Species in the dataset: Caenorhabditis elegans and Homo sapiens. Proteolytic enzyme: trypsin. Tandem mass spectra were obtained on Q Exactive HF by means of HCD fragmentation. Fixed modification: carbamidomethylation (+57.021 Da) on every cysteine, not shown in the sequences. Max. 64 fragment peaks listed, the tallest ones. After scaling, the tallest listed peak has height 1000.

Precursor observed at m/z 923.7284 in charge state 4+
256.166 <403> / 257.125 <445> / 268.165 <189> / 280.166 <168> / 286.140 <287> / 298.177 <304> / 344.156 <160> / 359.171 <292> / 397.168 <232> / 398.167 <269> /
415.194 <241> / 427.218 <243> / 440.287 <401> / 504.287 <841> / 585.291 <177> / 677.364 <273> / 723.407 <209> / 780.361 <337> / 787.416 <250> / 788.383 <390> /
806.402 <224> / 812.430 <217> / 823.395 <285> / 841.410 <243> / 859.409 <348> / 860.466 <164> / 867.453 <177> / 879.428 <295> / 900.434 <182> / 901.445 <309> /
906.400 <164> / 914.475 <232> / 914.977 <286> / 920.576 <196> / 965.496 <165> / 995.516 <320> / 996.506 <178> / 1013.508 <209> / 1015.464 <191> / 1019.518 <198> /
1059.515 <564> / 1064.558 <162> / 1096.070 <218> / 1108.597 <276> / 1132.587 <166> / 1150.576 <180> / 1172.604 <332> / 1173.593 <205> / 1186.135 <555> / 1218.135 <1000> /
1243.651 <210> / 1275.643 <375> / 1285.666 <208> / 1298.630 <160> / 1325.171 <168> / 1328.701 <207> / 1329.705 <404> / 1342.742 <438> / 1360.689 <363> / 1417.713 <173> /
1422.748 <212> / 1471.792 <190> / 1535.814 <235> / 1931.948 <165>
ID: LTTESANAAIAVDPFNFSAHVLHLLGTNGPEPM[Oxidation]IK (high)
Mods: oxidation on M33 | Formula: C165H259N43O51S | Calculated mass: 3690.8716 Da | Precursor error: +3.5 ppm | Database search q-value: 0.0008 | From protein: Mitochondrial import receptor subunit tomm-70 (tomm-70, Q02335) | Taxon: Caenorhabditis elegans | Stretches of unproven order: L1-A8, P14-F15, N16-F17, S18-V21, G26-T27, G29-E31, P32-K35
Explained peaks: {"y4": 504.287, "y7": 787.416, "y8": 901.445, "y10": 1059.515, "y11": 1172.604, "y12": 1285.666, "y13": 1422.748, "y14": 1535.814, "y18^2": 965.496, "y20^2": 1096.070, "y22^2": 1218.135, "y22^3": 812.430, "y23^2": 1275.643, "y24^2": 1325.171, "y25^2": 1360.689, "b8": 788.383, "b9": 859.409, "y4-64": 440.287, "y7-64": 723.407, "y10-64": 995.516, "y11-64": 1108.597, "y22-64^2": 1186.135, "y23-64^2": 1243.651, "y25-64^2": 1328.701, "b3-18": 298.177, "b4-18": 427.218, "b6-18": 585.291, "b9-18": 841.410, "internal AAI": 256.166, "internal ANA": 257.125, "internal AVD": 286.140, "internal SANA": 344.156, "internal PFN": 359.171, "internal NGPE": 398.167}